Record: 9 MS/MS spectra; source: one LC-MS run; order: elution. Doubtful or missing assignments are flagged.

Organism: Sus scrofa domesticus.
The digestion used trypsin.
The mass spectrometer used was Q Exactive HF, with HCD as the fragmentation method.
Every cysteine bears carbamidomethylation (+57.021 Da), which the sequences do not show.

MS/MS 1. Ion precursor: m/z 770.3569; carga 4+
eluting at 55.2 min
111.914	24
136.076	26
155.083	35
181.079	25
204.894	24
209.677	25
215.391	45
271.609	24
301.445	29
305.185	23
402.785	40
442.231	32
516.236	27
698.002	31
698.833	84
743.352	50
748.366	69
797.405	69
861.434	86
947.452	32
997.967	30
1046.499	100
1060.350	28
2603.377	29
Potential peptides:
1. MEEESGAPGVPTGN(deam)GAPGPKGEGERPAQNEK (0.60)
Ion assignments: 797.405 is y15(2+) | 861.434 is y17(2+) | 947.452 is y19(2+) | 997.967 is y20(2+) | 1046.499 is y21(2+) | 698.002 is y21(3+)

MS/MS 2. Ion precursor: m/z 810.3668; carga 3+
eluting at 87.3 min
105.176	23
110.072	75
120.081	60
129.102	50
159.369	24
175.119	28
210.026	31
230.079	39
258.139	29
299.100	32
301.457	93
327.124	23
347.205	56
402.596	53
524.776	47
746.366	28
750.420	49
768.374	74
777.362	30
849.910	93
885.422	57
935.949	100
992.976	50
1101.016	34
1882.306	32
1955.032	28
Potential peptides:
1. DNSQNTAYLQMN(deam)SLRTEDTAR (0.85)
Modifications: deamidation on N12
Theoretical neutral mass: 2428.0925 Da
Precursor mass error: -5.7 ppm
Intensity explained: 47%
Ion assignments: 175.119 is y1 | 347.205 is y3 | 524.776 is y9(2+) | 768.374 is y13(2+) | 849.910 is y14(2+) | 885.422 is y15(2+) | 935.949 is y16(2+) | 992.976 is y17(2+) | 230.079 is b2 | 299.100 is b3-H2O

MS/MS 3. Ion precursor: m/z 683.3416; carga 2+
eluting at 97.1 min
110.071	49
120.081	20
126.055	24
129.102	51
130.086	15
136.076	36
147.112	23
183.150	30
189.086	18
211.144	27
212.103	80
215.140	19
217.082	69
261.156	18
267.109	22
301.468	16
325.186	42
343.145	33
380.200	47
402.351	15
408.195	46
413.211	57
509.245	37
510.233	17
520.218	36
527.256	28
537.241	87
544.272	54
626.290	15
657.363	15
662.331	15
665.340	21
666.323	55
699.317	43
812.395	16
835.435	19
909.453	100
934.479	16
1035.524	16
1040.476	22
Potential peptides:
1. LPNMPLSGMYNK via the M+1 peak (0.99)
Modifications: none
Theoretical neutral mass: 1363.6628 Da
Intensity explained: 34%
Ion assignments: 147.112 is y1 | 261.156 is y2 | 699.317 is y6 | 812.395 is y7 | 909.453 is y8 | 1040.476 is y9 | 626.290 is y11(2+) | 211.144 is b2 | 325.186 is b3 | 129.102 is y1-H2O | 130.086 is y1-NH3 | 183.150 is a2 | 343.145 is int. PNM | 136.076 is immonium Y

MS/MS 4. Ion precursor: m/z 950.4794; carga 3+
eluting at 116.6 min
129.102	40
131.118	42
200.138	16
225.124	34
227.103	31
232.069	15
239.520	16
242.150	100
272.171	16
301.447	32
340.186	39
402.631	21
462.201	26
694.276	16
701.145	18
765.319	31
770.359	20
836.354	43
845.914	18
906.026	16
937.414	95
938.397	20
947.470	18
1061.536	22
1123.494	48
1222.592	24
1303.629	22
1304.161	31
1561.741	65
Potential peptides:
1. LQFGEQVENIKPEIVSVTAACEETR via the M+2 peak (0.90)
Modifications: only the fixed ones
Theoretical neutral mass: 2846.4120 Da
Intensity explained: 59%
Ion assignments: 694.276 is y5 | 765.319 is y6 | 836.354 is y7 | 937.414 is y8 | 1123.494 is y10 | 1222.592 is y11 | 1561.741 is y14 | 1303.629 is y23(2+) | 242.150 is b2 | 225.124 is b2-NH3 | 227.103 is int. PE | 340.186 is int. PEI

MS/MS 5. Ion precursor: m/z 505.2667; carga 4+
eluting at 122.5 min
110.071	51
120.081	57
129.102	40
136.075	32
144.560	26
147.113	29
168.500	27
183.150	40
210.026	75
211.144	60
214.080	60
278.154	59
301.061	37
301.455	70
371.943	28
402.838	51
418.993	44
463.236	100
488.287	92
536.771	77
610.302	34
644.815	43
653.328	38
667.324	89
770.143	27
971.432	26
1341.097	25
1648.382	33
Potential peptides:
1. QDRFAGLHFFNPVPLMK via the M+1 peak (0.90)
Modifications: none
Theoretical neutral mass: 2016.0404 Da
Intensity explained: 53%
Ion assignments: 147.113 is y1 | 278.154 is y2 | 488.287 is y4 | 463.236 is b8(2+) | 536.771 is b9(2+) | 610.302 is b10(2+) | 667.324 is b11(2+) | 129.102 is y1-H2O | 183.150 is int. PL-CO | 211.144 is int. PL | 110.071 is immonium H | 120.081 is immonium F

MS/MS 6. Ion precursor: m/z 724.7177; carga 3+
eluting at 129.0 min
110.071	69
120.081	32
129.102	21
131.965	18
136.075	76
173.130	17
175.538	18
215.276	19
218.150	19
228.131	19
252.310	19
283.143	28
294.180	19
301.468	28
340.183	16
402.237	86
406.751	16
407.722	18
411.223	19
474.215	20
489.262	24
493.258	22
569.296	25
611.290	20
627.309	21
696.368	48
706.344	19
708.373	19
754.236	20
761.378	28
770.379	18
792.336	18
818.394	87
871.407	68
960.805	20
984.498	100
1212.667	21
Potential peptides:
1. MRYVASYLLAALGGNTSPSAK via the M+2 peak (0.90)
Modifications: none
Theoretical neutral mass: 2169.1252 Da
Intensity explained: 50%
Ion assignments: 218.150 is y2 | 402.237 is y4 | 489.262 is y5 | 761.378 is y8 | 818.394 is y9 | 871.407 is b7 | 984.498 is b8 | 129.102 is y1-H2O | 493.258 is y11-NH3(2+) | 696.368 is b13-H2O(2+) | 136.075 is immonium Y

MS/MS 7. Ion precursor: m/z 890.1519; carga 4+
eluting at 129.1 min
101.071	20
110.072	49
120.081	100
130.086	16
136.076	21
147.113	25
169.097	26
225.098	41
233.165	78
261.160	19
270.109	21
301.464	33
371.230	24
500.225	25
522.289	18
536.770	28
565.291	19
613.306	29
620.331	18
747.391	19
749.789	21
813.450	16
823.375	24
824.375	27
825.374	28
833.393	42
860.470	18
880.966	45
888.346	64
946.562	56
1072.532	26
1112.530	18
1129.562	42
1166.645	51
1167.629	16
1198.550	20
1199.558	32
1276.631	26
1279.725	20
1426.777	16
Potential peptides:
1. LFPDGLDQTDMHGDSEYNIMFGPDICGPGTKK via the M+2 peak (0.55)
2. LFPDGLDQTDMHGDSEYN(deam)IMFGPDICGPGTKK via the M+1 peak (0.05)
Either deamidation, or the instrument picked a heavier isotope.
Ion assignments, assuming the first: 147.113 is y1 | 747.391 is y7 | 860.470 is y8 | 1072.532 is y10 | 536.770 is y10(2+) | 1129.562 is y11 | 565.291 is y11(2+) | 1276.631 is y12 | 261.160 is b2 | 130.086 is y1-NH3 | 1112.530 is y11-NH3 | 233.165 is a2 | 270.109 is int. PDG | 101.071 is immonium Q | 110.072 is immonium H | 120.081 is immonium F | 136.076 is immonium Y

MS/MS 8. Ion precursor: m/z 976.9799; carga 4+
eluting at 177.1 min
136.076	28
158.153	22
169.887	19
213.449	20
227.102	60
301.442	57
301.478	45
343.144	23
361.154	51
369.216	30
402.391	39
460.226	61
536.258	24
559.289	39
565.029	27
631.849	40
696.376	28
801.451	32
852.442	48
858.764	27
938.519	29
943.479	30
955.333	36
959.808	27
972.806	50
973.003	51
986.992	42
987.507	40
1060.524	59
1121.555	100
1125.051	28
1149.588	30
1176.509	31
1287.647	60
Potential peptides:
1. VTCVVVDVSQENPEVQ(deam)FSWYVDGVEVHTAQTRPK via the M+1 peak (0.60)
2. VTCVVVDVSQENPEVQFSWYVDGVEVHTAQTRPK via the M+2 peak (0.25)
Either deamidation, or the instrument picked a heavier isotope.
Ion assignments, assuming the first: 801.451 is y7 | 938.519 is y8 | 943.479 is y16(2+) | 986.992 is y17(2+) | 1060.524 is y18(2+) | 1125.051 is y19(2+) | 1287.647 is y22(2+) | 858.764 is y22(3+) | 361.154 is b3 | 460.226 is b4 | 559.289 is b5 | 1149.588 is y10-NH3 | 343.144 is b3-H2O | 227.102 is int. PE | 136.076 is immonium Y

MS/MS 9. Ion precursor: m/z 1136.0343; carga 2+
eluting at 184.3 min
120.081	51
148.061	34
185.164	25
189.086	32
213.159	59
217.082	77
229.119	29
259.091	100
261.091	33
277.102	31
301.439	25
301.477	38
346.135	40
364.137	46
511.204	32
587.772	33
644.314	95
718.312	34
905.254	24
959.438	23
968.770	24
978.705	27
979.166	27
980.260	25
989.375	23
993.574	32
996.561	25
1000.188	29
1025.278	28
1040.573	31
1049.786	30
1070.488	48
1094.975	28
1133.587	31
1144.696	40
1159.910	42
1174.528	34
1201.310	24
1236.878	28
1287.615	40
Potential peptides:
1. LVESECLQTNLVEMLFSEE via the M+1 peak (0.99)
Modifications: only the fixed ones
Theoretical neutral mass: 2269.0494 Da
Intensity explained: 34%
Ion assignments: 148.061 is y1 | 277.102 is y2 | 364.137 is y3 | 511.204 is y4 | 213.159 is b2 | 718.312 is b6 | 959.438 is b8 | 1174.528 is b10 | 1287.615 is b11 | 259.091 is y2-H2O | 185.164 is a2 | 120.081 is immonium F